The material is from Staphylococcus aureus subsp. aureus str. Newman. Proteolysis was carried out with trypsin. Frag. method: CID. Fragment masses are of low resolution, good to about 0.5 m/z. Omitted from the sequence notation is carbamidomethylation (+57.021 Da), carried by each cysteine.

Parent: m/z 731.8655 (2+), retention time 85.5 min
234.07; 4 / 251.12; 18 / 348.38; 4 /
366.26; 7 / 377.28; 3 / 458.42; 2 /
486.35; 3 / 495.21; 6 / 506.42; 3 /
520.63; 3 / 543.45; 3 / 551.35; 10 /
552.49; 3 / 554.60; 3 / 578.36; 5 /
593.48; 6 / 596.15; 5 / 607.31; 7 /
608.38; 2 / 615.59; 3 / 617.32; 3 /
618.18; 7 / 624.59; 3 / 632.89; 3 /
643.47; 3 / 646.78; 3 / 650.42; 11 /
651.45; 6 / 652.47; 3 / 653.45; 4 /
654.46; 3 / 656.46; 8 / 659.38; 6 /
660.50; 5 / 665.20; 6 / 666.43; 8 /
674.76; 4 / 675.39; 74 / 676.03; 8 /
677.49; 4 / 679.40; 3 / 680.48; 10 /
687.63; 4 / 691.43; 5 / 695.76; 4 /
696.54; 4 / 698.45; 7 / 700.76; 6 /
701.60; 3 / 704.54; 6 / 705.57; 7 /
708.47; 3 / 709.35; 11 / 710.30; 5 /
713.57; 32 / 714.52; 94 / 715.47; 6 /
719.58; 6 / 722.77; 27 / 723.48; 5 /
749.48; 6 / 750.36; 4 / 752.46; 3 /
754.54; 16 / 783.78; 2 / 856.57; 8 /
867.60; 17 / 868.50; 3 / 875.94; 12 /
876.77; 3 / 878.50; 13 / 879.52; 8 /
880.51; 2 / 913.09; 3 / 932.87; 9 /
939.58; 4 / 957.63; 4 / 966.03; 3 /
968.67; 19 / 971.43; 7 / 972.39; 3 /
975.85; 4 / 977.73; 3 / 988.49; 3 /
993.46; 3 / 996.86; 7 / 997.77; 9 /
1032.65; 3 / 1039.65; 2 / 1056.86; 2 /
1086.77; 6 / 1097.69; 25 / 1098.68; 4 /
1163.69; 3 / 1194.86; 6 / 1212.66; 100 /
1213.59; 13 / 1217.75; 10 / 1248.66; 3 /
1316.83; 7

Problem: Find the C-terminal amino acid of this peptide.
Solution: Lysine [K].

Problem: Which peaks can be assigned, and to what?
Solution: 251.12 b2+ | 348.38 b3-H2O+ | 366.26 b3+ | 377.28 y3+ | 506.42 y4+ | 578.36 b5-H2O+ | 675.39 y11++ | 691.43 b6-H2O+ | 709.35 b6+ | 710.30 b6+ isotope | 722.77 precursor-H2O++ | 754.54 y6+ | 856.57 b7+ | 867.60 y7+ | 868.50 y7+ isotope | 939.58 b8-H2O+ | 957.63 b8+ | 968.67 y8+ | 1086.77 b9+ | 1097.69 y9+ | 1098.68 y9+ isotope | 1212.66 y10+ | 1213.59 y10+ isotope | 1217.75 b10+ | 1316.83 b11+

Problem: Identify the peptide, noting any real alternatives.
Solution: LHDETLFTEMVK
Confidence in the match: almost certain
Other candidates: n/a